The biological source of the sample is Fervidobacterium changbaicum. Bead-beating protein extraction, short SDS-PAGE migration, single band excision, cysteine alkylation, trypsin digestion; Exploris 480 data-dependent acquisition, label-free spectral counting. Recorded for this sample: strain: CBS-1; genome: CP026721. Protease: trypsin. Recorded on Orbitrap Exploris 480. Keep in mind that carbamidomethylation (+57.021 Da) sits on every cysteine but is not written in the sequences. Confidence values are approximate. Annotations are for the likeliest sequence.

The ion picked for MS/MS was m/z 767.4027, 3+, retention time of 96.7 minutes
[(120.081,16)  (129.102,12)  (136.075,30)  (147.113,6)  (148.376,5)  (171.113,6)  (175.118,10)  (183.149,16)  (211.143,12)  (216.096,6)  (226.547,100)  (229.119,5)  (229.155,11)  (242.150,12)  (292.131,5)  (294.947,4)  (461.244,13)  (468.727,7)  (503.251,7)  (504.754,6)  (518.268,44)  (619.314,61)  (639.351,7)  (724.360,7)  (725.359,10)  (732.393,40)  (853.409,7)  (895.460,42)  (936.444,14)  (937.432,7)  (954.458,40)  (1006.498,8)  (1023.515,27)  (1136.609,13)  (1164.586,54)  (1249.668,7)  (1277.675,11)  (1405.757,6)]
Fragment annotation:
175.118: y1
461.244: y5
518.268: y6
619.314: y7
732.393: y8
895.460: y9
1023.515: y10
1136.609: y11
1249.668: y12
724.360: b6
853.409: b7
954.458: b8
1164.586: b10
1277.675: b11
639.351: b11^2
1405.757: b12
1006.498: y10-NH3
503.251: y10-H2O^2
936.444: b8-H2O
937.432: b8-NH3
468.727: b8-H2O^2
183.149: internal PI-CO
211.143: internal PI
216.096: internal TGG
229.119: internal EV
242.150: internal LQ
120.081: immonium F
136.075: immonium Y
Best hit: KGFYEVETPILQYLTGGASAR (confidence 99%)
Formula: C105H162N26O32
Matched intensity: 76%
Bond coverage: 12 of 20
Protein match: Lysine--tRNA ligase (lysS, A0AAE6CDX0)
Species: Fervidobacterium changbaicum
Residues whose order the peaks leave open: K1-V6, G17-A20